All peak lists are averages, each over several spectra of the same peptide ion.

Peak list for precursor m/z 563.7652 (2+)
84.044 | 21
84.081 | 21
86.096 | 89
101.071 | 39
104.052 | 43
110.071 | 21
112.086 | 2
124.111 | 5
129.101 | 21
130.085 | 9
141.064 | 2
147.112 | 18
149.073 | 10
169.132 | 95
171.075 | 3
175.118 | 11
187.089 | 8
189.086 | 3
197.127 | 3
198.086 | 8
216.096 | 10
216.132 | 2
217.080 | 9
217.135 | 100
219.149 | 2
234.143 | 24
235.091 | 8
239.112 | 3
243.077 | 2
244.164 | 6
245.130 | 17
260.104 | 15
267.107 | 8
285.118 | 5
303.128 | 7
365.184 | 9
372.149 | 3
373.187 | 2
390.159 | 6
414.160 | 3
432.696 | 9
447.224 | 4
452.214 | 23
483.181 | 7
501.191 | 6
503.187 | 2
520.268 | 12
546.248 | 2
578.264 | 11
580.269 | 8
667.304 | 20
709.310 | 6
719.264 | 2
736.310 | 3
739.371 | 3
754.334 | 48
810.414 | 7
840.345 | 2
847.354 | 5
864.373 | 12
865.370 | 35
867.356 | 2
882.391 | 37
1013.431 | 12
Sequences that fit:
1. LMQSSQSMSK | 99%
Modified residues: none
Formula: C44H79N13O17S2
Share of listed intensity explained: 70%
Bond coverage: 9 of 9
Protein: Attractin (Atrn, Q9WU60)
Stretches of unproven order: none
Annotated peaks: {"84.044": "immonium Q-NH3", "84.081": "immonium K-NH3", "86.096": "immonium L/I", "101.071": "immonium Q", "104.052": "immonium M", "129.101": "y(1)-H2O+", "130.085": "y(1)-NH3+", "147.112": "y(1)+", "198.086": "internal QS-H2O", "216.096": "internal QS", "216.132": "y(2)-H2O+", "217.135": "a(2)+", "234.143": "y(2)+", "245.130": "b(2)+", "260.104": "internal MQ", "285.118": "internal QSS-H2O", "303.128": "internal QSS", "365.184": "y(3)+", "373.187": "b(3)+", "390.159": "internal SSQS", "432.696": "y(8)-H2O++", "452.214": "y(4)+", "580.269": "y(5)+", "667.304": "y(6)+", "754.334": "y(7)+", "864.373": "y(8)-H2O+", "865.370": "y(8)-NH3+", "882.391": "y(8)+", "1013.431": "y(9)+"}

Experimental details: Source organism: Mus musculus. Fragmentation technique: HCD.